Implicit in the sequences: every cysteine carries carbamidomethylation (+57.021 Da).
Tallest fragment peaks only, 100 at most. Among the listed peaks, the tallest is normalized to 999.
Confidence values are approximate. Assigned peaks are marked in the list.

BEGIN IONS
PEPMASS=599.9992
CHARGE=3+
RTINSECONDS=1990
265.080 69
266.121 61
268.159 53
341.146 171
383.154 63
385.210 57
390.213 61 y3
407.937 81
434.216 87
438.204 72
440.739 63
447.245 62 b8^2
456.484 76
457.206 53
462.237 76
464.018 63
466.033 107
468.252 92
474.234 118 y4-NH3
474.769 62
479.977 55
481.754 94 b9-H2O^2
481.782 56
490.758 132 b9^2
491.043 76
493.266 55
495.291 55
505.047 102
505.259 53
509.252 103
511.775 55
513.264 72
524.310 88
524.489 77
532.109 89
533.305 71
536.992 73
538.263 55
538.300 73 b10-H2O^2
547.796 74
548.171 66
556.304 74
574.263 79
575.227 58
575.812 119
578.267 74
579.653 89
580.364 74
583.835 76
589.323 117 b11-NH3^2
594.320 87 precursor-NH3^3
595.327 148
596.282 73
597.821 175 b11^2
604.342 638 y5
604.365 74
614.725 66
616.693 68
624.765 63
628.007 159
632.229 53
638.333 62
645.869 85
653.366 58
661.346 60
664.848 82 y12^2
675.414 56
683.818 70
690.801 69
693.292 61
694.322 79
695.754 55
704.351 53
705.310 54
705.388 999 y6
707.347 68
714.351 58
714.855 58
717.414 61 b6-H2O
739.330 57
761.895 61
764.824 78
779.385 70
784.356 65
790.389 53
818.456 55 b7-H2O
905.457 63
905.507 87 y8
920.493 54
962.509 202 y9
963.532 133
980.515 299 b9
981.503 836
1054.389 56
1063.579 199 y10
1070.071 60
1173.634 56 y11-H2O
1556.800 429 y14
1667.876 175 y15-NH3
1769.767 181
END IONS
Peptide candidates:
1) LKLDHQTGSLTITNTR	99%
Mods: none | Calculated mass: 1796.9745 Da | Precursor mass error: +0.7 ppm | Explained intensity: 39% | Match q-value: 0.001

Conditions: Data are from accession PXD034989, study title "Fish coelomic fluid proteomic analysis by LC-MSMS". Cleavage enzyme: trypsin. MS used: timsTOF Pro.